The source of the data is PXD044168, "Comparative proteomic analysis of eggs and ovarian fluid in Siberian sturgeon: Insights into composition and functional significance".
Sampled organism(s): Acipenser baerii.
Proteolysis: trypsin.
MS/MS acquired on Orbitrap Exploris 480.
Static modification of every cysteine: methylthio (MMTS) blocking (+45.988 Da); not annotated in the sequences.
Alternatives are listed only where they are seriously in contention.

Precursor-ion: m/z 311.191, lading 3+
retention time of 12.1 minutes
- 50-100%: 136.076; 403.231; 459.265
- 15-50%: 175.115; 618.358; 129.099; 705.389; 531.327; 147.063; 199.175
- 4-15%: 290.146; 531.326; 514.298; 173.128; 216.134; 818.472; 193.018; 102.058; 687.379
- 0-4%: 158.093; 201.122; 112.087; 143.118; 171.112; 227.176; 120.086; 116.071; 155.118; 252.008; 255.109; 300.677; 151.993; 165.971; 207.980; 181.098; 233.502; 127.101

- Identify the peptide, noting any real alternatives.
  * LLSSKLDR (prob. 0.99)

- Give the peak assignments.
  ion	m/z
y2	290.15
y3	403.23
y4	531.33
y5	618.36
y6	705.39
y7	818.47
b2	227.18
y1-NH3	158.09
y4-NH3	514.30
y5-H2O 2+	300.68
y6-H2O	687.38
R-NH3 immonium	112.09

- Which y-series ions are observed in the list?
  y2, y3, y4, y5, y6 and y7.